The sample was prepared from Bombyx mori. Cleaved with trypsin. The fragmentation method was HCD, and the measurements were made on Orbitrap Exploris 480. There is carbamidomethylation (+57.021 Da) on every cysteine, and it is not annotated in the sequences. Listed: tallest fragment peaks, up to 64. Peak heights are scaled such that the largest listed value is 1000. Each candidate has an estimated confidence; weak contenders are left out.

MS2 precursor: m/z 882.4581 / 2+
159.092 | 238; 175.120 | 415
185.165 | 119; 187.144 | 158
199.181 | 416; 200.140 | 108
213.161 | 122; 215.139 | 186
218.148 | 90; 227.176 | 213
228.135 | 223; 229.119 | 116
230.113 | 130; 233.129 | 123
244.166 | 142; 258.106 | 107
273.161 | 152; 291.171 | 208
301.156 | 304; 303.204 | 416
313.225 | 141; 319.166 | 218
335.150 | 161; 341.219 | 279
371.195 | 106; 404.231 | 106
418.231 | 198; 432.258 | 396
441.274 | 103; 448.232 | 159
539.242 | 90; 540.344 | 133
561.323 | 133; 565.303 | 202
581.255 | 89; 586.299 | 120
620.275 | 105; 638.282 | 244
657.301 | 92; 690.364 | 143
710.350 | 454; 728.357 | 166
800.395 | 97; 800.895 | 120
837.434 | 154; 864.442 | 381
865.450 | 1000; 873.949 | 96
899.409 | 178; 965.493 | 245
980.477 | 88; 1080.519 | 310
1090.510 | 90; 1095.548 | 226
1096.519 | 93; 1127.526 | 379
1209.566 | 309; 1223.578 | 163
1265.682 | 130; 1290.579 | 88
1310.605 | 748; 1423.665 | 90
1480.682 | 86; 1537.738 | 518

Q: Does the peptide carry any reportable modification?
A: Modifications to report: none.

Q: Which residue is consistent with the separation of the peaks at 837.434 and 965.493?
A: With a residue mass of 128.059, glutamine (Q) matches the gap of 128.059.

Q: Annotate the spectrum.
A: y1 +R (175.120); y2 +C (335.150); y3 +I (448.232); y4 +L (561.323); y5 +E (690.364); y6 +F (837.434); y7 +Q (965.493); y8 +D (1080.519); y9 +E (1209.566); y10 +T (1310.605); y13 +GGI (1537.738); b2 +IL (227.176); b4 +GG (341.219); a2 (199.181); a4 (313.225); precursor-NH3++ (873.949); int. LGG (228.135)

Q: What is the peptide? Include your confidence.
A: ILGGITEDQFELICR
Reliability: almost certain

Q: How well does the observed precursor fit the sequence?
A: The mass error is +5.3 ppm, as the calculated m/z is 882.4535.